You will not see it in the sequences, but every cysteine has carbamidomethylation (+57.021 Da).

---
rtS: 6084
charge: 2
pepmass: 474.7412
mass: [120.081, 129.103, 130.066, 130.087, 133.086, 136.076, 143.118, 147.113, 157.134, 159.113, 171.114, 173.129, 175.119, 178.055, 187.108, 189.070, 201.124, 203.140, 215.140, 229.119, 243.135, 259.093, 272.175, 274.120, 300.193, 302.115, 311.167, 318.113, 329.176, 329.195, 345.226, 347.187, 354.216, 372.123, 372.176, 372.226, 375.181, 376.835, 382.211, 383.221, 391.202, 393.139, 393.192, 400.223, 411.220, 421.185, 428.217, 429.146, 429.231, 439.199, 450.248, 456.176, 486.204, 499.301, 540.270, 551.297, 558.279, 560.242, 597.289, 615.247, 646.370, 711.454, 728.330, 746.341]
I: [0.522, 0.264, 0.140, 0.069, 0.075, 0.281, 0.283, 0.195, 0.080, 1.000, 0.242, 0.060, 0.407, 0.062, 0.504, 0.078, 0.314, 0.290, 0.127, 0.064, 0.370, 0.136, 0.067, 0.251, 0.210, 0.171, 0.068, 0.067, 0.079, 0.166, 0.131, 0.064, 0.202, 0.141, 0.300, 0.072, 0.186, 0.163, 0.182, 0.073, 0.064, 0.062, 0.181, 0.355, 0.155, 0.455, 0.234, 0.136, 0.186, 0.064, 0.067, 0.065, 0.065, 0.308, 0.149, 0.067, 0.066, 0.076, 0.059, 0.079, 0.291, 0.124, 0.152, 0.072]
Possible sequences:
1. SVLEEMGLA (95%)
PTMs: none
Chemical formula: C40H69N9O15S
Theoretical neutral mass: 947.4634 Da
Intensity explained: 28%
Bonds covered: 5 of 8
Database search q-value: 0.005
Protein match: AP-1 complex subunit sigma-1A (AP1S1, P61966)
Precursor neutral mass: 947.468 Da
Stretches of unproven order: S1-V2, M6-G7, L8-A9
What each peak is:
159.11 a2
187.11 b2
203.14 y2
300.19 b3
318.11 internal EMG
372.18 internal LEE
391.20 y4
411.22 b4-H2O
429.23 b4
540.27 b5-H2O
558.28 b5
728.33 b7-H2O
746.34 b7

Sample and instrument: Organism(s): Homo sapiens. Sample details: strain: A375 melanoma cell line; material: cells; extract: streptavidin enrichment of biotinylated proteins. Digestion of the proteins employed trypsin. The mass spectrometer used was Q Exactive, with HCD as the fragmentation method.